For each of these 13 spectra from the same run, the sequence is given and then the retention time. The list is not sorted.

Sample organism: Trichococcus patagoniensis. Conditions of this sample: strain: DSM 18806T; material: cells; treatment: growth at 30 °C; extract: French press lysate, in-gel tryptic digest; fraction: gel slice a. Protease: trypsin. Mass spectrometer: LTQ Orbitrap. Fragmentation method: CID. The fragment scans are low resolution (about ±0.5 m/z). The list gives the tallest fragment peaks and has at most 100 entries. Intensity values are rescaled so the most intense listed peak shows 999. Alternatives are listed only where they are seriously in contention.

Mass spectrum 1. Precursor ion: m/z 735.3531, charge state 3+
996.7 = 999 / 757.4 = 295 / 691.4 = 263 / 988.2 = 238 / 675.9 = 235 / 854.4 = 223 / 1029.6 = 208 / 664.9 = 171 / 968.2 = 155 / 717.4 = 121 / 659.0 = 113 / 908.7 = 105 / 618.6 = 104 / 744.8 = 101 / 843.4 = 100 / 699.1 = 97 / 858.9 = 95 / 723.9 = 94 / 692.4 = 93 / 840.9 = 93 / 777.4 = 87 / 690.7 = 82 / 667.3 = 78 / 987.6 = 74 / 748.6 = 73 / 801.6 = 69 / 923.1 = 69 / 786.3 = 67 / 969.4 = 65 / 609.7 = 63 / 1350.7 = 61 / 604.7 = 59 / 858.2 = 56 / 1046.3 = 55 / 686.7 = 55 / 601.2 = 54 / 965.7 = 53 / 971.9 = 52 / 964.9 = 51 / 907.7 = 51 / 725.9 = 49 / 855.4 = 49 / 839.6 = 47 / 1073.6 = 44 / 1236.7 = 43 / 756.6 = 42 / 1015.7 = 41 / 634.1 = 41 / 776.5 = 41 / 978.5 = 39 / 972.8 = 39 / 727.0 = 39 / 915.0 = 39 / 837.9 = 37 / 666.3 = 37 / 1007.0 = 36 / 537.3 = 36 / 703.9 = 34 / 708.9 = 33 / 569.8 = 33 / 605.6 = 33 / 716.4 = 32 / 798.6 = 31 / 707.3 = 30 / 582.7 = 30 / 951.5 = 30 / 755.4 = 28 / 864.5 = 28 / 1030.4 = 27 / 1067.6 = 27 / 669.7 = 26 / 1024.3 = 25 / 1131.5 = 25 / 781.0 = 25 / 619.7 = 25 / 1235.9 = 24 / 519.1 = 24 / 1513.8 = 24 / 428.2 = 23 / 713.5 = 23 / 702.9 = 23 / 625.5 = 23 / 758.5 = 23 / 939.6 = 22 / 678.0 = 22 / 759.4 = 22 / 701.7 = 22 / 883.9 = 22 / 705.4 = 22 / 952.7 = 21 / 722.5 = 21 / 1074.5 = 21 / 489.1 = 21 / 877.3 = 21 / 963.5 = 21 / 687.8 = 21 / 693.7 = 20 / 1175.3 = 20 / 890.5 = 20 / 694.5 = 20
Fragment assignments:
ion	m/z
y4	519.1
y6 +GD	691.4
y7 +Y	854.4
y9 +YN	1131.5
y12++ +RNS	744.8
y13++ +L	801.6
y14++ +N	858.9
y15++ +E	923.1
y16++ +F	996.7
y16+++	664.9
b6	716.4
b9 +RNS	1073.6
b10 +Y	1236.7
b11 +N	1350.7
b11++	675.9
b12 +Y	1513.8
b12++	757.4
b14++ +GD	843.4
b13-NH3++ or b13-H2O++	777.4
y6 isotope	692.4
b9 isotope	1074.5
Match: LVFENLRNSYNYGDQESR (99%)
RT (min): 31.1

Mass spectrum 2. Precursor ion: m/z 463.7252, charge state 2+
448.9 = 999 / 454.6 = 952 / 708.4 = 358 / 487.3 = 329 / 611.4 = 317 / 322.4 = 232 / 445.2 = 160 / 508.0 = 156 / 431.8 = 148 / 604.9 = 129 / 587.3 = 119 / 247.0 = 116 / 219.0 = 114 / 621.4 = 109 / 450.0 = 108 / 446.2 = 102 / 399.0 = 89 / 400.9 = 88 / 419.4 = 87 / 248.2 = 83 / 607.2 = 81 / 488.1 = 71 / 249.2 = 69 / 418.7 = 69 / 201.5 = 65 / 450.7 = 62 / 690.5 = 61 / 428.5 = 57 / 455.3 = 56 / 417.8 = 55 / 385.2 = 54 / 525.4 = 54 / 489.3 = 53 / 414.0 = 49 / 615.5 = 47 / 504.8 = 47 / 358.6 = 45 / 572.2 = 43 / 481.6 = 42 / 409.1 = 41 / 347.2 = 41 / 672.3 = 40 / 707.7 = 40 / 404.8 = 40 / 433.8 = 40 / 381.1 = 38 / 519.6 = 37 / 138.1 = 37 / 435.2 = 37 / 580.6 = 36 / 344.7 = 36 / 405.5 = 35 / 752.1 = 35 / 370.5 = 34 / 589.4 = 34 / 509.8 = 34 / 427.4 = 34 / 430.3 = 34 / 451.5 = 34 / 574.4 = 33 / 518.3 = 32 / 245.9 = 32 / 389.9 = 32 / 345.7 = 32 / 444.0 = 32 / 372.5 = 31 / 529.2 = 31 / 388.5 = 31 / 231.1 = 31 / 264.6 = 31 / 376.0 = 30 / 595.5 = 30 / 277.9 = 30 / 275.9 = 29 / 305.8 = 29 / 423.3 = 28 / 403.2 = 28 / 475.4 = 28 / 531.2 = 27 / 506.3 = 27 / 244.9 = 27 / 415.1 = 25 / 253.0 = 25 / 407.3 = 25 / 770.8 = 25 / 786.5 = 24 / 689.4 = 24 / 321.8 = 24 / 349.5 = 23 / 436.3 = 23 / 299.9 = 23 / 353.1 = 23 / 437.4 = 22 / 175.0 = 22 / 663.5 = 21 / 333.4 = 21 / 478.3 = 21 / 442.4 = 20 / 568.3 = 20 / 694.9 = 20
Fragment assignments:
ion	m/z
y2 +FR	322.4
y5 +LAD	621.4
y6 +S	708.4
b2 +AM(ox)	219.0
b6-H2O	587.3
precursor-H2O++	454.6
Match: AM(ox)SLADFR (99%)
RT (min): 23.8

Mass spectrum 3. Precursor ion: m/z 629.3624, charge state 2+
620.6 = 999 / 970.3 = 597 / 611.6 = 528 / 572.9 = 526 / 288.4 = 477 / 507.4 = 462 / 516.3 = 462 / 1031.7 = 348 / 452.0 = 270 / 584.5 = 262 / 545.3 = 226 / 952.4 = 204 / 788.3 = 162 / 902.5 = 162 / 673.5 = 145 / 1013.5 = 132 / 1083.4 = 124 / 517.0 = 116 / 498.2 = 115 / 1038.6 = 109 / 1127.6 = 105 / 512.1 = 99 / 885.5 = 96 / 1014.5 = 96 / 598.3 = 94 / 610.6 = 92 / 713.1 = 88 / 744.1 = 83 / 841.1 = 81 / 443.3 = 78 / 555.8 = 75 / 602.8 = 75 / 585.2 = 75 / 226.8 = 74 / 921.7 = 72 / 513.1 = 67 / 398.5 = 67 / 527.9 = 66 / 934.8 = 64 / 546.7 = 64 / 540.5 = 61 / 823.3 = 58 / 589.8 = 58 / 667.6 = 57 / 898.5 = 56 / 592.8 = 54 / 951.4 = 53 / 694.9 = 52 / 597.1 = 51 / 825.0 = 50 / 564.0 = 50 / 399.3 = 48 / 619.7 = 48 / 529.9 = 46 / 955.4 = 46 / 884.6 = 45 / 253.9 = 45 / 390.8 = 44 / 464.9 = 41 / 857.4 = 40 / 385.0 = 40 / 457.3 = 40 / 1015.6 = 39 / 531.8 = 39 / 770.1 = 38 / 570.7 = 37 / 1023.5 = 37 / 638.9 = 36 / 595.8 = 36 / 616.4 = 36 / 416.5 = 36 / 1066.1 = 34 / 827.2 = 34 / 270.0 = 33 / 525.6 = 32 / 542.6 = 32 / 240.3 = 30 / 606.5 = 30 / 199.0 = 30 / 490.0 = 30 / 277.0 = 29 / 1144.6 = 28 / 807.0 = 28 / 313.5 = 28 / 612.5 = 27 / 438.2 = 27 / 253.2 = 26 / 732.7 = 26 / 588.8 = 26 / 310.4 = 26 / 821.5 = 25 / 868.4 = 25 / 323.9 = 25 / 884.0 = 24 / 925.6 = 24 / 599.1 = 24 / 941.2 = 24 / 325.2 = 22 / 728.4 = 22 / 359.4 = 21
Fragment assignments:
ion	m/z
y2 +LR	288.4
y4 +KE	545.3
y5 +K	673.5
y6 +D	788.3
y7 +N	902.5
y7++	452.0
y8 +E	1031.7
y8++	516.3
y9 +I	1144.6
y9++	572.9
b5	585.2
b8 +KKE	970.3
b9 +L	1083.4
y7-NH3	885.5
y8-H2O	1013.5
y8-H2O++	507.4
y9-NH3	1127.6
b8-H2O	952.4
precursor-H2O++	620.6
y8-H2O isotope	1014.5
Match: LIENDKKELR (99%)
RT (min): 10.9

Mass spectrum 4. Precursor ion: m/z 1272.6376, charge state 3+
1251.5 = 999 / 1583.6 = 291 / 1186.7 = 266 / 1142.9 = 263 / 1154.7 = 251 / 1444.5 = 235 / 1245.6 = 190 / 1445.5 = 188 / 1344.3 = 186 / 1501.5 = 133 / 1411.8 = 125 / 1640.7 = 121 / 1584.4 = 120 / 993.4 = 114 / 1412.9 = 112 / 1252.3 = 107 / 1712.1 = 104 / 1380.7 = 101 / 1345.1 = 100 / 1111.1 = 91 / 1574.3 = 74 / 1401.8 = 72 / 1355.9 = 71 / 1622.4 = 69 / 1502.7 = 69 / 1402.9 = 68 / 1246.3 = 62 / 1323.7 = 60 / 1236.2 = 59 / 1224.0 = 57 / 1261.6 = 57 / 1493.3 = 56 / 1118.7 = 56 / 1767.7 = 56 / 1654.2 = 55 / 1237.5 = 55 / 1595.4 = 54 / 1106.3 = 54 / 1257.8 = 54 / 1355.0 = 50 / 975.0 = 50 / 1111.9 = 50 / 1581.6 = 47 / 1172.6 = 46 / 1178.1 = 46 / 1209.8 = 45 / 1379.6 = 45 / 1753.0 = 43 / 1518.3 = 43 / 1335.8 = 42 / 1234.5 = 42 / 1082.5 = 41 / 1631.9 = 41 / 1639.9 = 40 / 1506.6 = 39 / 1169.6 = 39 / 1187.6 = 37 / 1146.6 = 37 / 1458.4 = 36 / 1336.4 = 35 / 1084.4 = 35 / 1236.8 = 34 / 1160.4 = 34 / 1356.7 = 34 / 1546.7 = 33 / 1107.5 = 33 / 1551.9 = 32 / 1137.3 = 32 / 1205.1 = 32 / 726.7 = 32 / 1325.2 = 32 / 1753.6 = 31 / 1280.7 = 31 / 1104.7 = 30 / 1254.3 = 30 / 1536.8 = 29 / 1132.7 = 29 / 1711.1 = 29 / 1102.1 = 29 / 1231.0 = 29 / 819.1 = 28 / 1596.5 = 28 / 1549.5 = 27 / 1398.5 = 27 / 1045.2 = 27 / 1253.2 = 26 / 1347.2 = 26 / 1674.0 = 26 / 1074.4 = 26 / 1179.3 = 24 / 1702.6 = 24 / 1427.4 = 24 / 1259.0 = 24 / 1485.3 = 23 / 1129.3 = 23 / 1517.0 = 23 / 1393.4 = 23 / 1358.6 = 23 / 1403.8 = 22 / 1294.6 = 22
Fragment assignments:
ion	m/z
y9	993.4
y13	1444.5
y20++	1111.1
y24++	1344.3
y28++	1583.6
y30+++ +FL	1142.9
b21++	1186.7
y13 isotope	1445.5
Match: M(ox)GADFLYSLDTLHDRLNANAHPIQLPIGSEDTFK (99%)
RT (min): 48.1

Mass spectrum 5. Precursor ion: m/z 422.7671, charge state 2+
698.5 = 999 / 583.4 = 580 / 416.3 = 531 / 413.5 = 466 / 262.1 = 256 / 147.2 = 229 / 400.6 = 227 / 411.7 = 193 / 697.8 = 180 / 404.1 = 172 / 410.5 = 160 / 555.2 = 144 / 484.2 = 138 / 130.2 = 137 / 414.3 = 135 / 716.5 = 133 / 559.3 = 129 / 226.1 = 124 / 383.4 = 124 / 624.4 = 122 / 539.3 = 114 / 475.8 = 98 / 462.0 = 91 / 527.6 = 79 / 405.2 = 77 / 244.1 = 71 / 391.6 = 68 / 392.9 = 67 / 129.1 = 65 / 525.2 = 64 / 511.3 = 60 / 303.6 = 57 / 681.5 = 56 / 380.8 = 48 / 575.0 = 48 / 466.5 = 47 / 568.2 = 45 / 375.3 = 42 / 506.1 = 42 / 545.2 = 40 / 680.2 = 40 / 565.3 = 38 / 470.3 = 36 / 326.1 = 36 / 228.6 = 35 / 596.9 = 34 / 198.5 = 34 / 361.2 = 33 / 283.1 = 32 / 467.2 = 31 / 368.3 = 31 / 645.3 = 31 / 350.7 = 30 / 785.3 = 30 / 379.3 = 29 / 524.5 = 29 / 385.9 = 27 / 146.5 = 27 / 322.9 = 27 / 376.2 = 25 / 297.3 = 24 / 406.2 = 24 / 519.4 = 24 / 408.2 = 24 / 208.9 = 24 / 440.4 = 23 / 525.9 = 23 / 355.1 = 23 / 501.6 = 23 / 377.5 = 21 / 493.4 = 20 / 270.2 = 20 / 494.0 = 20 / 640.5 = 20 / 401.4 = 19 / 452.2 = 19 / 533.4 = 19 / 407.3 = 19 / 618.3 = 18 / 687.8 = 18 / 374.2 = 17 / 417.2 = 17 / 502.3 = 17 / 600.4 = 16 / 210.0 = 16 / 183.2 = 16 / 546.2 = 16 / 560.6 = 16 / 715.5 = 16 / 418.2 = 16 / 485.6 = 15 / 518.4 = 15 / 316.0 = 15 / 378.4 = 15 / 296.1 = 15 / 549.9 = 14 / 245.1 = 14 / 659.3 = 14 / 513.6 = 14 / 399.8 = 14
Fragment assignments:
ion	m/z
y1 +K	147.2
y2 +D	262.1
y3 +V	361.2
y4 +T	462.0
b2 +RL	270.2
b3 +I	383.4
b4 +T	484.2
b5 +V	583.4
b6 +D	698.5
y1-NH3	130.2
y2-H2O	244.1
b4-NH3	467.2
b5-H2O	565.3
precursor-H2O++	413.5
Match: RLITVDK (98%)
RT (min): 14.4

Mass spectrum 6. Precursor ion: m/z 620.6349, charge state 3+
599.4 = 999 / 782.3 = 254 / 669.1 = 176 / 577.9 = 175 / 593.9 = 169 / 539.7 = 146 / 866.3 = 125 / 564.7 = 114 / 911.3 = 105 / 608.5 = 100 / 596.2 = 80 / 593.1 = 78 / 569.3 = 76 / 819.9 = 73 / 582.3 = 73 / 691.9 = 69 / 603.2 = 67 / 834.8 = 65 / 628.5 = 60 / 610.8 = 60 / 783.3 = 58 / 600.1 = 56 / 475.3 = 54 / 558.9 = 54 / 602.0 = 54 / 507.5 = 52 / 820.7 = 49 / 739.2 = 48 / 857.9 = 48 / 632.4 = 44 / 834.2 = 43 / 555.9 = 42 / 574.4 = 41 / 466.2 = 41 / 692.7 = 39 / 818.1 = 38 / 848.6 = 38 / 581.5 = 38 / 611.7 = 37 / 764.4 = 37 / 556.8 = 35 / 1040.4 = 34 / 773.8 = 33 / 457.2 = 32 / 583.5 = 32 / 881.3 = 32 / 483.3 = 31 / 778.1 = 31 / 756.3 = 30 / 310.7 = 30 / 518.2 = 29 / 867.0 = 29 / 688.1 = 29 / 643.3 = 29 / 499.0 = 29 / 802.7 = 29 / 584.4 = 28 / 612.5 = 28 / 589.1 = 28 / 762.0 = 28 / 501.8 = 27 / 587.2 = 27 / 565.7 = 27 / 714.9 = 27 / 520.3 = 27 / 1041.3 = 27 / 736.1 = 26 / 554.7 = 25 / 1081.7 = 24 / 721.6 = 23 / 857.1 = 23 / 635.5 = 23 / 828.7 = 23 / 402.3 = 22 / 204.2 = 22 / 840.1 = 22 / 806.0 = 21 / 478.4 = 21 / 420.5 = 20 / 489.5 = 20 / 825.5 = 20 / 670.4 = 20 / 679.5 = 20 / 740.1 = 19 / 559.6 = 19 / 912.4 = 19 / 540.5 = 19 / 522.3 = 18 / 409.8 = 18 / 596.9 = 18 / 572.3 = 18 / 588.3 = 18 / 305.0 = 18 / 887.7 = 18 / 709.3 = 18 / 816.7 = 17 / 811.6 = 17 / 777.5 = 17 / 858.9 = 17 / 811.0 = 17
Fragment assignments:
ion	m/z
y5	582.3
y6 +S	669.1
y7 +I	782.3
y8 +E	911.3
y9 +E	1040.4
y15++	866.3
y15+++	577.9
b9++	539.7
y7 isotope	783.3
y8 isotope	912.4
y9 isotope	1041.3
Match: KPM(ox)M(ox)TAKEEISNYTGK (99%)
RT (min): 16.5

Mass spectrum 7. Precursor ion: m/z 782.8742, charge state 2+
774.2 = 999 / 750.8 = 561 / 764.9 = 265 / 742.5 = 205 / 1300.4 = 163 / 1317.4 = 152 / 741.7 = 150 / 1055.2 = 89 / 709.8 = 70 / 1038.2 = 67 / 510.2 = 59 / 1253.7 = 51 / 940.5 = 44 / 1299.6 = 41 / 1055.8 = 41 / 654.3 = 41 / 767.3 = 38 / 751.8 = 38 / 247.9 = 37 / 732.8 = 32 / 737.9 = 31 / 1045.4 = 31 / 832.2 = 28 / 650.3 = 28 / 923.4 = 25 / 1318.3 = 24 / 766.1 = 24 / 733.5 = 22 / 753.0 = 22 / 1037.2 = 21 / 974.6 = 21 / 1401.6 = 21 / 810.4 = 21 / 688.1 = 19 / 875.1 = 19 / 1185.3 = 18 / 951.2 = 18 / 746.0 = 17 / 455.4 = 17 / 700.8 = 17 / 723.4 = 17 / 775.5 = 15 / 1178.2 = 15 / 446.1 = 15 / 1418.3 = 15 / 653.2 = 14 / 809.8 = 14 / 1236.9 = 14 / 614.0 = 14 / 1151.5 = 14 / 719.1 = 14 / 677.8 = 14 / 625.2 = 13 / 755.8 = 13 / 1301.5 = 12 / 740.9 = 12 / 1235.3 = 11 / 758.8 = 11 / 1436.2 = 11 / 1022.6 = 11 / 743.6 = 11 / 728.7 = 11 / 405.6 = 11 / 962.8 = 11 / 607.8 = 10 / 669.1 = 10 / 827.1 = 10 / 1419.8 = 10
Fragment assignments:
ion	m/z
y2 +TK	247.9
y4 +M(ox)D	510.2
b9	940.5
b10 +D	1055.2
b12 +M(ox)D	1317.4
b8-NH3	810.4
b9-NH3	923.4
b10-NH3	1038.2
b12-H2O	1299.6
b12-NH3	1300.4
b13-NH3	1401.6
precursor-H2O++	774.2
b12-NH3 isotope	1301.5
b12 isotope	1318.3
Match: QEREAGGVLDM(ox)DTK (99%)
RT (min): 14.7

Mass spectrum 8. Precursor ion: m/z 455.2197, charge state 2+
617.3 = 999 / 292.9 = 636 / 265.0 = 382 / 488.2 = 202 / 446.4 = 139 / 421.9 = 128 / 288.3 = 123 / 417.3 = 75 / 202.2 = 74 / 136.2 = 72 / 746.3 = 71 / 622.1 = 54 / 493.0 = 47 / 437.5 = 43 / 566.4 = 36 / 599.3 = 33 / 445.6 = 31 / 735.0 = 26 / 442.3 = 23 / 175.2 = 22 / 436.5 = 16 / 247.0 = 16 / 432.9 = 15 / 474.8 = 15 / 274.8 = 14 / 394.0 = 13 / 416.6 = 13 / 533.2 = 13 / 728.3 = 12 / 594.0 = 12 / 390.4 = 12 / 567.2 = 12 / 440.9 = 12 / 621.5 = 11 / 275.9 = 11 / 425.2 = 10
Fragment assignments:
ion	m/z
y1 +R	175.2
y2 +I	288.3
y3 +E	417.3
y4 +A	488.2
y5 +E	617.3
y6 +E	746.3
b2 +YE	292.9
b3 +E	421.9
b4 +A	493.0
b5 +E	622.1
y5-H2O	599.3
a2	265.0
precursor-H2O++	446.4
Match: YEEAEIR (99%)
RT (min): 14.6

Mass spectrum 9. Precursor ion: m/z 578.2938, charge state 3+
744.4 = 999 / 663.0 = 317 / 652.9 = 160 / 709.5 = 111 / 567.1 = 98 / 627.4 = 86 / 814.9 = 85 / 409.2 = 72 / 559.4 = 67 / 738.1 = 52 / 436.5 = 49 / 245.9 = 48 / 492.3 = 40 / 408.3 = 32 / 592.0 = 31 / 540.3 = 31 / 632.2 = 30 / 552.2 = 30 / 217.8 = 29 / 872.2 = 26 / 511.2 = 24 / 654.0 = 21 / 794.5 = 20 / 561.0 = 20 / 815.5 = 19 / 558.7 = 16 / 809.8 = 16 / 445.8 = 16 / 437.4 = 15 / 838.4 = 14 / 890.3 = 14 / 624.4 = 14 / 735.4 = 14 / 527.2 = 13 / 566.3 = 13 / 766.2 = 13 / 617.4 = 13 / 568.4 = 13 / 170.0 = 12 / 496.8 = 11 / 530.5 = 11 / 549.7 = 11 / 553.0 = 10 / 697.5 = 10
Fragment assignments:
ion	m/z
y9++	592.0
y10++ +A	627.4
y11++ +A	663.0
y12++ +Y	744.4
b3 +NMY	409.2
b7	794.5
Match: NMYAAENIWHSIRK (99%)
RT (min): 32.9

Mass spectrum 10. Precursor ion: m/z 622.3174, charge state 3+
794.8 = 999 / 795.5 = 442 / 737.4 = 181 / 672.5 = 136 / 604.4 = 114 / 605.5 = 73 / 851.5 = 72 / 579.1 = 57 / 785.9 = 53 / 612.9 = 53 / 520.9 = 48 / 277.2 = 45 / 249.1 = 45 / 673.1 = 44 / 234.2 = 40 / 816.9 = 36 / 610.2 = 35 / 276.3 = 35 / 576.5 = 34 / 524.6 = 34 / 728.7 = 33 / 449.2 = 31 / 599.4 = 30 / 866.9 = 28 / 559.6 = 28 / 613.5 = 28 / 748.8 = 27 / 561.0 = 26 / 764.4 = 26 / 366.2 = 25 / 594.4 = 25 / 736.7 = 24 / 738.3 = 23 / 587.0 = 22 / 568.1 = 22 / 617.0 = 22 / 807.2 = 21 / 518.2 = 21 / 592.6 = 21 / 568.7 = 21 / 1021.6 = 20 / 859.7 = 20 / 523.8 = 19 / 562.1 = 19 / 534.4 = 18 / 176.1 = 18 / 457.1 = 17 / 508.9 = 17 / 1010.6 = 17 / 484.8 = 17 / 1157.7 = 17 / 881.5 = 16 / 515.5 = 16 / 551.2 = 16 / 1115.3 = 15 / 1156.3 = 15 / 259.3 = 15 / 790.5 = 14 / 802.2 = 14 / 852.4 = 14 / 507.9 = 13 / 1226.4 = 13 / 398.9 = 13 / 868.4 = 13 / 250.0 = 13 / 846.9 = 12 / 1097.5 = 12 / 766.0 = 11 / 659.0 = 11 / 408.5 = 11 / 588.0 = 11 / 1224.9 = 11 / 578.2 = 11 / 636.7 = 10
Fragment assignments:
ion	m/z
y2 +SK	234.2
y10++	587.0
y12++ +TA	672.5
y13++ +E	737.4
y14++ +D	794.8
b2 +YI	277.2
b5-H2O	604.4
a2	249.1
Match: YIDETAPWVLAKDESK (99%)
RT (min): 34.1

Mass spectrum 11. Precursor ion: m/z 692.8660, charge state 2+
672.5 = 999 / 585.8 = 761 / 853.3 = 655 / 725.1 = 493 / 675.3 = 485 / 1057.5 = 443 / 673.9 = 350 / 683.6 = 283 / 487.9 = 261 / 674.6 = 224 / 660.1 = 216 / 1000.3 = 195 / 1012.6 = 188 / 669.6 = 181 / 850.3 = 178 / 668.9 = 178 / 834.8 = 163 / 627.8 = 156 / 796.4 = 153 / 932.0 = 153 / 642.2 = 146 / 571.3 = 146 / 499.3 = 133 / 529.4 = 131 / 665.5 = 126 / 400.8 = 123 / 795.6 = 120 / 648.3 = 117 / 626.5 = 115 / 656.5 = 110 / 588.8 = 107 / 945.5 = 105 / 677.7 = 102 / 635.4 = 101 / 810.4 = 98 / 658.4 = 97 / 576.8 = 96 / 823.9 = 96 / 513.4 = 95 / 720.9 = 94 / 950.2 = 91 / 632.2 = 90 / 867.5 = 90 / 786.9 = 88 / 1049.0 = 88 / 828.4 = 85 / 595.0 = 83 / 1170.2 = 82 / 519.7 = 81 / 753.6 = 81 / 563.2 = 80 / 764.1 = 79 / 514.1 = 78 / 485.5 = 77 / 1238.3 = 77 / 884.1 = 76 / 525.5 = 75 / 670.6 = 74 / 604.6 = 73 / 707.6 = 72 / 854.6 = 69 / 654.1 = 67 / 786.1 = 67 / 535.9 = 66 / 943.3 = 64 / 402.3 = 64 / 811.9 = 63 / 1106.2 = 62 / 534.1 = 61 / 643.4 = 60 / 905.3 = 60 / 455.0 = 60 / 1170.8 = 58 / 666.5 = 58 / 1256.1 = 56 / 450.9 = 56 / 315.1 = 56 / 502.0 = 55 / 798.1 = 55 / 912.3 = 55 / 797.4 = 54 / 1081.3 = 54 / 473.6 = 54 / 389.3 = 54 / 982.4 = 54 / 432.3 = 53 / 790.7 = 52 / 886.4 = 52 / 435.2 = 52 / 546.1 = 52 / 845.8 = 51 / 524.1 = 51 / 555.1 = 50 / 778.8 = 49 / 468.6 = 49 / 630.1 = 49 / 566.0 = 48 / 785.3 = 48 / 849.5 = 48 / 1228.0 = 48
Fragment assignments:
ion	m/z
y7	725.1
y8 +A	796.4
y9 +G	853.3
y11 +GF	1057.5
y11++	529.4
y12 +I	1170.2
y12++	585.8
b7	660.1
b10 +PDA	943.3
b13 +GTH	1238.3
b5-H2O	514.1
b7-H2O or y13++	642.2
y10 or b11	1000.3
precursor-H2O++	683.6
y8 isotope	797.4
Match: TIIGFGAPDAGTHK (99%)
RT (min): 27.1

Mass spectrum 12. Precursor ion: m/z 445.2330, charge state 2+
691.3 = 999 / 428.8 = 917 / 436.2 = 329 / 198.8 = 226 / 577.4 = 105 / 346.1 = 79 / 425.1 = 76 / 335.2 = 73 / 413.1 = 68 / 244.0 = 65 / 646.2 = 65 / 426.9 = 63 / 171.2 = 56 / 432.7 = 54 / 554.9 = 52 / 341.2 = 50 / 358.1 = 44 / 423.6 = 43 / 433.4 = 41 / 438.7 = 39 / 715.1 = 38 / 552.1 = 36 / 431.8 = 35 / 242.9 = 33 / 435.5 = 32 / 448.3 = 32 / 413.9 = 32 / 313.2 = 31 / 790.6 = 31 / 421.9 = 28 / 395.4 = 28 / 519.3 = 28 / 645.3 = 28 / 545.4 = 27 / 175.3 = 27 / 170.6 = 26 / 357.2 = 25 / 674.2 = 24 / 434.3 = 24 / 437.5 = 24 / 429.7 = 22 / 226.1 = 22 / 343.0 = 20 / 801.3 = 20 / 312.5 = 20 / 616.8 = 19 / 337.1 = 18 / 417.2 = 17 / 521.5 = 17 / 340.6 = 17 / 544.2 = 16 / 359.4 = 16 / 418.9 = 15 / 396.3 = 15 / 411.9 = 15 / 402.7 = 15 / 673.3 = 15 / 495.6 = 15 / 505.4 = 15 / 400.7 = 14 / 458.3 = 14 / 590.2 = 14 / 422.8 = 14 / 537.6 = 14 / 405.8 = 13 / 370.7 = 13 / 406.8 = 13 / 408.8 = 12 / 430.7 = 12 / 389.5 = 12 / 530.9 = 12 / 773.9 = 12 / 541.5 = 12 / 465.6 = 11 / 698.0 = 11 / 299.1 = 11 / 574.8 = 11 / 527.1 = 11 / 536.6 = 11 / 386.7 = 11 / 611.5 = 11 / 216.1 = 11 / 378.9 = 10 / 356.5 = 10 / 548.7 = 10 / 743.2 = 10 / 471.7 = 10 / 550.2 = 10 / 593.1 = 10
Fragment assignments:
ion	m/z
y2 +C(cam)R	335.2
y3 +I	448.3
y4 +E	577.4
y5 +N	691.3
b2 +VV	198.8
b3 +N	313.2
b6 +EIC(cam)	715.1
y5-NH3	674.2
b4-NH3	425.1
a2	171.2
precursor-H2O++	436.2
Match: VVNEIC(cam)R (99%)
RT (min): 13.2

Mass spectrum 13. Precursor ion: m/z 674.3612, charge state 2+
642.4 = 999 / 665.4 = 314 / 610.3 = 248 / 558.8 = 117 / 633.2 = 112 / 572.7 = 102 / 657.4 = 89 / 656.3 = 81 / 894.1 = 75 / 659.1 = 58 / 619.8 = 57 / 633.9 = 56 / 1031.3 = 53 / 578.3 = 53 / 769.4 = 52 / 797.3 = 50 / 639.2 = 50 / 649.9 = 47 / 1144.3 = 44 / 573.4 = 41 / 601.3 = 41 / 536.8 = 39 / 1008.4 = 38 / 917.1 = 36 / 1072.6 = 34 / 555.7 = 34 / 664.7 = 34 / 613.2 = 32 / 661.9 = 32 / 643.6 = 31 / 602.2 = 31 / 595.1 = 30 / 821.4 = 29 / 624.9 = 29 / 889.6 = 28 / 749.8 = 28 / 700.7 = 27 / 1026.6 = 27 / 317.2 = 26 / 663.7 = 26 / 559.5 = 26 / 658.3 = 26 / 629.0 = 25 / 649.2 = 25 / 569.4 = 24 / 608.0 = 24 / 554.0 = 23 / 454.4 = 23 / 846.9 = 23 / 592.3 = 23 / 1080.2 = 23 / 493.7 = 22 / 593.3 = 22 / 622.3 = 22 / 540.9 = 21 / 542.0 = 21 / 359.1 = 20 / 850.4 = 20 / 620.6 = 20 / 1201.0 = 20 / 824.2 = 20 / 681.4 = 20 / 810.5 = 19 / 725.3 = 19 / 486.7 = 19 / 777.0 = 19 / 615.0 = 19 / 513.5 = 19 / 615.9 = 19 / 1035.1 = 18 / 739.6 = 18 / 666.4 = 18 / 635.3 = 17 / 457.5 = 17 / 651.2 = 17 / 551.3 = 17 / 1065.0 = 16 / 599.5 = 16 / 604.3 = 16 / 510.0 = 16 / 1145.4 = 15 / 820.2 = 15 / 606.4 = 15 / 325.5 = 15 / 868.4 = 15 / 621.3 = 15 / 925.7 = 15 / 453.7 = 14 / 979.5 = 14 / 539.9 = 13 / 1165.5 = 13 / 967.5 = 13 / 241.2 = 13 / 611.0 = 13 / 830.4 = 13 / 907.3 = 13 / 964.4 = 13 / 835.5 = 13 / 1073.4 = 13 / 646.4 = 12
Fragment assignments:
ion	m/z
y3 +LGK	317.2
y7	797.3
b8	1031.3
b9++ +L	572.7
precursor-H2O++	665.4
Match: M(ox)KM(ox)KETLHLGK (99%)
RT (min): 11.5